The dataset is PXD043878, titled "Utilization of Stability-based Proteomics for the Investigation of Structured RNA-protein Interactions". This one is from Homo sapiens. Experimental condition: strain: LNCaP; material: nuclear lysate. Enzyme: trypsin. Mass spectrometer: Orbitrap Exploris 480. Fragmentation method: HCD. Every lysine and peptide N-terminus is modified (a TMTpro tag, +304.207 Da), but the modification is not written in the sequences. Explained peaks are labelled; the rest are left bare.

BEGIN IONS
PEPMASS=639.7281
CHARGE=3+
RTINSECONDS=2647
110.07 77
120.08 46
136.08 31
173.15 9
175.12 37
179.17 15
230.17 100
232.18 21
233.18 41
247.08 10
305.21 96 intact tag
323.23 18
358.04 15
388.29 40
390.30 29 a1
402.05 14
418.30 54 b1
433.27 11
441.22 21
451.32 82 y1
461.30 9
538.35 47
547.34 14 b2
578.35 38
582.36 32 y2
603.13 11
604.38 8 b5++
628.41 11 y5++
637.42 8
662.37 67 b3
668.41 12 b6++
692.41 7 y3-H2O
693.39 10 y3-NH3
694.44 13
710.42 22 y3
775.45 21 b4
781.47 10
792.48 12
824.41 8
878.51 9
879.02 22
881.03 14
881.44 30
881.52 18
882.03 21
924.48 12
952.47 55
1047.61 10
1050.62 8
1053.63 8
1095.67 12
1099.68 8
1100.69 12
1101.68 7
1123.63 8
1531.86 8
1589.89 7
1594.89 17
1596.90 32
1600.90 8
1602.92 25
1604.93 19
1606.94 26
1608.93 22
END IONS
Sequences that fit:
1. IEDLKQMK (99%)
Modified residues: only the fixed ones
Bonds covered: 7 of 7
Protein: 1-phosphatidylinositol 4,5-bisphosphate phosphodiesterase beta-4 (PLCB4, Q15147)
Organism: Homo sapiens
Observed mass: 1916.162 Da
Residues the ladder does not order: none